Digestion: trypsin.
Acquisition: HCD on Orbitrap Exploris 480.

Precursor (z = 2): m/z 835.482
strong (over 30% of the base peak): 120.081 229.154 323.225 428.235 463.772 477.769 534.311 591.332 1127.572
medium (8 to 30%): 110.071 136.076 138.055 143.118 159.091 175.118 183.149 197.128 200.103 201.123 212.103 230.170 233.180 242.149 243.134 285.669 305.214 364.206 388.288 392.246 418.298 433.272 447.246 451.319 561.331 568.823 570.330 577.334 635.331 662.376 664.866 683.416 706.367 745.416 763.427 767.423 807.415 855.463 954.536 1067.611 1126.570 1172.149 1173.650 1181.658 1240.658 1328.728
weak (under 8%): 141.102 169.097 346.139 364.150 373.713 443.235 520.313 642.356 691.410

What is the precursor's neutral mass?
It comes to 1668.949 Da, via (m/z − 1.00728) × 2.

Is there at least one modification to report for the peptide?
Yes, specifically a TMTpro tag on the N-terminus.

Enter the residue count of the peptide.
Its length is 12 residues.

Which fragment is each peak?
229.154 → y2 +PL
433.272 → b1 +[+304.2071]-Q
570.330 → b2 +H
683.416 → b3 +L
855.463 → b5 +GD
954.536 → b6 +V
477.769 → b6++
1067.611 → b7 +L
534.311 → b7++
1181.658 → b8 +N
591.332 → b8++
1328.728 → b9 +F
664.866 → b9++
110.071 → immonium H
120.081 → immonium F
305.214 → intact tag

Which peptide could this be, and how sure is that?
[+304.2071]-QHLGDVLNFLPL, high

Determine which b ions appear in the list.
b1, b2, b3, b5, b6, b7, b8 and b9.